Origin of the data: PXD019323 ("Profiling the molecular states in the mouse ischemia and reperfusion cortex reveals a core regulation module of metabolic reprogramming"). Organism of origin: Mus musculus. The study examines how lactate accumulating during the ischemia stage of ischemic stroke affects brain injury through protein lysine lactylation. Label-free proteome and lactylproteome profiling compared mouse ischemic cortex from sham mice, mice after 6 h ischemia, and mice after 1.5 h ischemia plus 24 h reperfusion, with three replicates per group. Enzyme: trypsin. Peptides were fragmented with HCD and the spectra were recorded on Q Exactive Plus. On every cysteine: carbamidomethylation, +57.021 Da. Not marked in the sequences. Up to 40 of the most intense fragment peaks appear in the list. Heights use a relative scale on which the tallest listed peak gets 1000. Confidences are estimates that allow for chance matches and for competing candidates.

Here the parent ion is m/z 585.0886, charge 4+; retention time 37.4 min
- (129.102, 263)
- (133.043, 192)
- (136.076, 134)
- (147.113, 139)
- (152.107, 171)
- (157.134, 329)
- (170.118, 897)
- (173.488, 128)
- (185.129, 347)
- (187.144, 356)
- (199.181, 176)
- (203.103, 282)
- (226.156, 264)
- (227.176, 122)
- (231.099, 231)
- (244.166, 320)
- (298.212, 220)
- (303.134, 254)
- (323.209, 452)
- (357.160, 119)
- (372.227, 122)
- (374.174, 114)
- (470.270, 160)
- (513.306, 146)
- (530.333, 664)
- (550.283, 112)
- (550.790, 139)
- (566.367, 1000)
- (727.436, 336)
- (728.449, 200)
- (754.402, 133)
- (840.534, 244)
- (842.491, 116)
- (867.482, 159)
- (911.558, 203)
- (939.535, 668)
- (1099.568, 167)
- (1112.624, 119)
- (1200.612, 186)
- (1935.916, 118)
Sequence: KVVDAK(hib)IAILTCPFEPPKPK
Assignment confidence: 85%
Other possibilities: K(hib)VVDAKIAILTCPFEPPKPK [5%]
These differ only in where the modification sits.
Modified residues: hydroxyisobutyrylation on K6
Molecular formula: C109H181N25O29S
Calculated monoisotopic mass: 2336.3178 Da
Mass error: +3.2 ppm
Matched intensity: 52%
Bond coverage: 11 of 19
Stretches of unproven order: K1-A5, F14-E15, P16-K18
Ion assignments under the best match: 147.113 y1, 244.166 y2, 566.367 y5, 842.491 y7, 939.535 y8, 470.270 y8^2+, 1099.568 y9, 550.283 y9^2+, 1200.612 y10, 513.306 b5, 727.436 b6, 840.534 b7, 911.558 b8, 129.102 y1-18, 226.156 y2-18, 298.212 internal IAI, 323.209 internal PPK, 374.174 internal PFE, 133.043 Imm-C(cam), 550.790 y9^2+ isotope